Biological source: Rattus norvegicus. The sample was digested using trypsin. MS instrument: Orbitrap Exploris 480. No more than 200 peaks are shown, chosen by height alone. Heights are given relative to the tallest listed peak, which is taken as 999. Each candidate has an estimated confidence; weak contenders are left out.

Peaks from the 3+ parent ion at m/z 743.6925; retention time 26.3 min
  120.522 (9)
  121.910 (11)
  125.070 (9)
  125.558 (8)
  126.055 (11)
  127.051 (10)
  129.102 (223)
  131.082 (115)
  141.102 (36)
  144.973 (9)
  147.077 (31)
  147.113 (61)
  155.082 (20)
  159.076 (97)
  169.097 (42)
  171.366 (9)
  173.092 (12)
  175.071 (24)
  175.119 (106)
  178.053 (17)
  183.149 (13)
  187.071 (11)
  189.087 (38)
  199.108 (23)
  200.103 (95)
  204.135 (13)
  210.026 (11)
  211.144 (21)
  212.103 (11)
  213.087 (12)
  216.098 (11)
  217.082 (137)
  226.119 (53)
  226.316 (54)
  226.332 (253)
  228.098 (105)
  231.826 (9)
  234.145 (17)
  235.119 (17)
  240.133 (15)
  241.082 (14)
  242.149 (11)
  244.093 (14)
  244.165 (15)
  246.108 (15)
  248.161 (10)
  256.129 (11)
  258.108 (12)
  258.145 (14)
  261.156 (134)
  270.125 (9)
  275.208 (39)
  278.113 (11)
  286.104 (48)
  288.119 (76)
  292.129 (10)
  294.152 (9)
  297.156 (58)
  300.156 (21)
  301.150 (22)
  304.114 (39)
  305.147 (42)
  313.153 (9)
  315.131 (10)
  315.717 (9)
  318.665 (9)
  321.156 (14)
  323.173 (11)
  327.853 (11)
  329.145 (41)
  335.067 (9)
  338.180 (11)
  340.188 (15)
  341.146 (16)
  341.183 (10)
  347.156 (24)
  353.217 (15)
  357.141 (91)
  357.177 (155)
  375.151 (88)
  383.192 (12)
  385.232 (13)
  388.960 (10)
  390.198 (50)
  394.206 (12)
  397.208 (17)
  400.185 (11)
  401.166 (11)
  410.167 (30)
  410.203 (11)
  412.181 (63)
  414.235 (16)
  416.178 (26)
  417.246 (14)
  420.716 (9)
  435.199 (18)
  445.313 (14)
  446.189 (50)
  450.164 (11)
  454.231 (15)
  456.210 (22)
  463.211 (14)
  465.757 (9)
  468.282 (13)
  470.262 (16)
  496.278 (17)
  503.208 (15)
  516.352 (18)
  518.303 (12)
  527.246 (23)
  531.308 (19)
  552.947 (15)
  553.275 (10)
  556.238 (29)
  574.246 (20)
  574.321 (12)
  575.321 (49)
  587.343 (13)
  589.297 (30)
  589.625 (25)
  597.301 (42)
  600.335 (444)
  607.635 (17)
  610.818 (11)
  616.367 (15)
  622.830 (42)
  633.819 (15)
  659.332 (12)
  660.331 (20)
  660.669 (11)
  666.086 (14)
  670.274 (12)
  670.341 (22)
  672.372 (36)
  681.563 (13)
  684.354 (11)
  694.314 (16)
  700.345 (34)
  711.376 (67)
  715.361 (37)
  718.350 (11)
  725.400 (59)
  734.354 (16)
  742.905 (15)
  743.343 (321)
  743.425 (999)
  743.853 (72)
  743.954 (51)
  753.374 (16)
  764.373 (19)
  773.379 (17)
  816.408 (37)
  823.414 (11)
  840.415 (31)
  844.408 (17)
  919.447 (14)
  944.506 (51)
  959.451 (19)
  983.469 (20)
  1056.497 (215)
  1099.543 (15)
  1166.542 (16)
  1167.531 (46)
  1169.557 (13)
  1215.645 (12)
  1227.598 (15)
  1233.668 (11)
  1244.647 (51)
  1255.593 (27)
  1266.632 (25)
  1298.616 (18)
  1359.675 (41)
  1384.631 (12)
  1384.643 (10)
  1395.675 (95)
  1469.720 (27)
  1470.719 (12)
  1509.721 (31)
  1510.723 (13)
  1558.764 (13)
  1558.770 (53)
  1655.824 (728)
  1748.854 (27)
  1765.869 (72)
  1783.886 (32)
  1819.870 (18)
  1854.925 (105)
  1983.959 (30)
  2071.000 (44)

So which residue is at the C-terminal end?
Lysine, written K.

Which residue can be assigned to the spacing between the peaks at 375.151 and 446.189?
The gap amounts to 71.038; the matching residue is alanine (A) at residue mass 71.037.

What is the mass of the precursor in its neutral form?
Mass (neutral) 2228.056 Da, computed as (m/z − 1.00728) × 3.

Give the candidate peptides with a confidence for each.
#1 ASSEAQPAQDGKDKTDPLENK, 0.99

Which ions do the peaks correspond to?
y_15	1655.824
y_5	600.335
y_1-H2O	129.102
int. LEN	357.177
int. SE	217.082
y_2	261.156
y_2(2+)	131.082
b_3-H2O	228.098
y_17	1854.925
b_2	159.076
int. AQ	200.103
b_4-H2O	357.141
b_4	375.151
int. SEA	288.119
y_16-H2O	1765.869
int. PAQD	412.181
y_1	147.113
int. AQP	297.156
int. QP	226.119
y_14	1558.770
y_8	944.506
y_11	1244.647
b_5	446.189
y_3	390.198
int. SSE-H2O	286.104
y_19	2071.000
int. PA	169.097
y_11(2+)	622.830
int. PAQDGK	597.301
int. EAQ	329.145
y_12	1359.675
int. SSE	304.114
int. SE-CO	189.087
y_7	816.408
y_6	715.361
int. PA-CO	141.102
y_16	1783.886
int. SS-CO	147.077
y_18	1983.959
b_6-H2O	556.238
y_13-H2O	1469.720
int. SEAQ	416.178
int. SS	175.071
a_4	347.156
int. DGK	301.150
int. PL	211.144
b_6	574.246
b_3	246.108
int. PLE	340.188
int. PLEN	454.231
y_17-NH3(2+)	919.447
int. QD	244.093
int. PL-CO	183.149
y_13-H2O+i	1470.719
int. DP	213.087
int. QD-CO	216.098
int. AQD	315.131